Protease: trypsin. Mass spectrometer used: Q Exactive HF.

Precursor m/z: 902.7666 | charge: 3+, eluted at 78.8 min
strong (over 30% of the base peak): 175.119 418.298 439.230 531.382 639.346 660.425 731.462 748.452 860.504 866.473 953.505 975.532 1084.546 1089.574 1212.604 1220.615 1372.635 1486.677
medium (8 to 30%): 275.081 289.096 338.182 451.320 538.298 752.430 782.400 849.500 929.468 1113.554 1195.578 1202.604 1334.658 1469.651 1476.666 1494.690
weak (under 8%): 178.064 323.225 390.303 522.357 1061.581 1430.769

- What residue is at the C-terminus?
  Arginine, i.e. R.

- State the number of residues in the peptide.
  It contains 20 residues.

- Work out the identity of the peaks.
  - y1+ +R, 175.119
- y2+ +Y, 338.182
- y3+ +T, 439.230
- y4+ +V, 538.298
- y5+ +T, 639.346
- y6+ +I, 752.430
- y7+ +N, 866.473
- y8+ +S, 953.505
- y9+ +M, 1084.546
- y10+ +Q, 1212.604
- y11+ +C[Carbamidomethyl], 1372.635
- y12+ +N, 1486.677
- b1+ +[TMTpro]-L, 418.298
- b2+ +I, 531.382
- b3+ +E, 660.425
- b4+ +A, 731.462
- b5+ +E, 860.504
- b6+ +D, 975.532
- b7+ +N, 1089.574
- b8+ +M, 1220.615
- b9+ +N, 1334.658
- b10+ +C[Carbamidomethyl], 1494.690
- y10-NH3+, 1195.578
- y12-NH3+, 1469.651
- b8-H2O+, 1202.604
- b10-H2O+, 1476.666
- a1+, 390.303
- a7+, 1061.581
- internal NC[Carbamidomethyl], 275.081
- internal C[Carbamidomethyl]Q, 289.096

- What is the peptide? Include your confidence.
  [TMTpro]-LIEAEDNMNC[Carbamidomethyl]QMSNITVTYR (near certain)

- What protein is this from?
  Small nuclear ribonucleoprotein Sm D3 (Snrpd3, A0ABK0L1P4), residues 99 to 118; the same sequence is also encoded elsewhere (other genes: 1).

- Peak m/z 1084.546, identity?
  Assignment for m/z 1084.546: y9+, i.e. the last 9 residues (MSNITVTYR), charge 1+.

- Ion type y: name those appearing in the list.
  y1, y2, y3, y4, y5, y6, y7, y8, y9, y10, y11 and y12.